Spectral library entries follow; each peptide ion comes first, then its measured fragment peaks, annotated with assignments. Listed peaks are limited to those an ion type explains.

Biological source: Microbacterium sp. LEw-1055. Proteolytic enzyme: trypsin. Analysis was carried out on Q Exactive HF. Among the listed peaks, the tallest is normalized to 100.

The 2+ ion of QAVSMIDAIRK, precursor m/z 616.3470
86.0966 ; intensité 52 = L/I immonium,
101.0709 ; intensité 76 = a(1),
172.1078 ; intensité 63 = a(2),
182.0921 ; intensité 100 = b(2)-H2O,
183.0751 ; intensité 15 = b(2)-NH3,
200.1021 ; intensité 65 = b(2),
281.1595 ; intensité 18 = b(3)-H2O,
282.1442 ; intensité 18 = b(3)-NH3,
299.1720 ; intensité 41 = b(3),
303.2116 ; intensité 15 = y(2),
369.1749 ; intensité 19 = b(4)-NH3,
487.3342 ; intensité 51 = y(4),
602.3607 ; intensité 57 = y(5),
715.4424 ; intensité 52 = y(6),
933.5258 ; intensité 85 = y(8),
1032.5739 ; intensité 21 = y(9)
Estimated confidence: 0.99